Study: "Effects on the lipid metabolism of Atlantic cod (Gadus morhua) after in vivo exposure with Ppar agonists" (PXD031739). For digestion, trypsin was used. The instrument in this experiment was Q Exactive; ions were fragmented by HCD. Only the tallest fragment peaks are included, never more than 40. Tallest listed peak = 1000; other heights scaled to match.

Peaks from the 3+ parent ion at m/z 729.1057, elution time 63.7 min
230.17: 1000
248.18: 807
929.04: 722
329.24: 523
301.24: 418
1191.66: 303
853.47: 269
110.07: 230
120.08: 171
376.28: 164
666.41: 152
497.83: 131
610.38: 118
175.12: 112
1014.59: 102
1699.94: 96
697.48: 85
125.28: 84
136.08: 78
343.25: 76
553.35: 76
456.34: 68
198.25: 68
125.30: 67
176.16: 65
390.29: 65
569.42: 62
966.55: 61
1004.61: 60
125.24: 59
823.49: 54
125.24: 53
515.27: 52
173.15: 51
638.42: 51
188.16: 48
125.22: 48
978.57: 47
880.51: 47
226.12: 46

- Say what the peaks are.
  175.12 y1; 226.12 internal PQ; 230.17 tag ion; 301.24 a1; 329.24 b1; 497.83 b6 2+; 515.27 y4; 610.38 b8 2+; 666.41 internal PGGPK[TMT6plex]; 823.49 y12 2+; 853.47 y7; 880.51 y14 2+; 929.04 y15 2+; 966.55 y8; 1191.66 y10

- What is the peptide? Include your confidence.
  [TMT6plex]-VPGGPK[TMT6plex]PQLPIQGPWR
Estimated probability: 0.99

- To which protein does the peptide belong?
  Selenoprotein J (eif2b5, A0A8C4ZL34), residues 112 to 127.

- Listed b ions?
  b1, b6 and b8.

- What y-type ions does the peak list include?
  y1, y4, y7, y8, y10, y12, y14 and y15.

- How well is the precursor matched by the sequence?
  With a calculated m/z of 729.1052, the error comes to +0.7 ppm.